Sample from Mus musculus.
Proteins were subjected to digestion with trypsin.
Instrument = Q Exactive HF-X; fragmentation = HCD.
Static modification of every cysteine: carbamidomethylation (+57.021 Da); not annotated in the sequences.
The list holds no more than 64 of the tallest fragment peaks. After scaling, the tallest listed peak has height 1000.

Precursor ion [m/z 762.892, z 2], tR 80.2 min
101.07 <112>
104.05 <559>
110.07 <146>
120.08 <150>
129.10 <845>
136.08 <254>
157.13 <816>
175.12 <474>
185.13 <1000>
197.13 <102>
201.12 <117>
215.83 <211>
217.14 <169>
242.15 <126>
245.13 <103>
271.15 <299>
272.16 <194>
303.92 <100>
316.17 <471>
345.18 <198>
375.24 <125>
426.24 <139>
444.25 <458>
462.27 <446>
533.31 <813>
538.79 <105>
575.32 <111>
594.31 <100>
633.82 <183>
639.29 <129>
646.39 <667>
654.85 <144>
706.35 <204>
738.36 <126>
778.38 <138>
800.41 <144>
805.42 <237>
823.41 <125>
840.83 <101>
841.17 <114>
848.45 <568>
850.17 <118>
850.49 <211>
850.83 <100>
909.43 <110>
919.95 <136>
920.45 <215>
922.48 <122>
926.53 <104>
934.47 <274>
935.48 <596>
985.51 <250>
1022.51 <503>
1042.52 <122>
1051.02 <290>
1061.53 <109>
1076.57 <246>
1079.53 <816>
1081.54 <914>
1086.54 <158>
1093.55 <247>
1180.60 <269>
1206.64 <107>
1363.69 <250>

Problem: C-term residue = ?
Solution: R = arginine.

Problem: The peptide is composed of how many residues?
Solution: A total of 13 residues.

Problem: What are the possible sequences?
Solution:
#1 TDKVFEVMLATDR, firm, 99%

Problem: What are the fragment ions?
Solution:
y9 1081.54
M immonium 104.05
y1 175.12
b4 444.25
y8 934.47
y10 1180.60
y7 805.42
y6 706.35
b3 345.18
F immonium 120.08
y11++ 654.85
b4-H2O 426.24
y5 575.32
Further peaks fit a co-eluting peptide: LAMLQEHVGNLGSSSDLASTVR/3 at m/z 762.39, with b2 185.13, b3 316.17, y3 375.24, y5 533.31, y6 646.39, b7 823.41, y8 848.45, b8 922.48, y9 935.48, y10 1022.51, y11 1079.53, b10 1093.55, b11 1206.64, y14 1363.69